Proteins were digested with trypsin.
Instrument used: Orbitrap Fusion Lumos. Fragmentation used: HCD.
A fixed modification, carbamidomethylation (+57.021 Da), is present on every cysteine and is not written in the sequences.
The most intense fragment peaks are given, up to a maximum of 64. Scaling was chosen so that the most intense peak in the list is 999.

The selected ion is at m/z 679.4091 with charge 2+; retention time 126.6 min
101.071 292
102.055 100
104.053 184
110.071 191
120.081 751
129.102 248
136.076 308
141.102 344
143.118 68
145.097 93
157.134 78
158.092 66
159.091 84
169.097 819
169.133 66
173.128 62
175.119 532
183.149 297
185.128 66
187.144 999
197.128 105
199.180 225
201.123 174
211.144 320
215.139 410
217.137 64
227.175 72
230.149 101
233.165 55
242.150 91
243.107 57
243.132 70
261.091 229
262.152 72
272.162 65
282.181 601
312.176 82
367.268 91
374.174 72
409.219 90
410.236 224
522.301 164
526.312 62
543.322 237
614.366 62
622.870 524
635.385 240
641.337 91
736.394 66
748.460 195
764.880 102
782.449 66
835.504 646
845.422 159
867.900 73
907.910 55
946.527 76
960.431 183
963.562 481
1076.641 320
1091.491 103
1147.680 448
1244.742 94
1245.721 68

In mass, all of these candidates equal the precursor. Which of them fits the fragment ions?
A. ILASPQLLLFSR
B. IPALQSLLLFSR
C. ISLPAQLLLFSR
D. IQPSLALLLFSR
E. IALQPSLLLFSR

Which one? B, IPALQSLLLFSR. Matched fragment ions of the b and y series: 9 for A, 13 for B, 9 for C, 9 for D and 10 for E.

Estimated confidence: 0.90
Annotated peaks:
internal PA	169.097
Imm-F	120.081
y7	835.504
b3	282.181
y1	175.119
y11(2+)	622.870
y8	963.562
y10	1147.680
internal PA-CO	141.102
b2	211.144
y9	1076.641
a2	183.149
Imm-Q	101.071
y5	635.385
internal LL-CO	199.180
internal PALQ	410.236
internal SL	201.123
y4	522.301
y11	1244.742
internal LQ	242.150
y3	409.219
internal AL-CO	157.134
y8-NH3	946.527
y2	262.152
internal LL	227.175
internal AL	185.128
y1-NH3	158.092
y11-NH3(2+)	614.366
internal SL-CO	173.128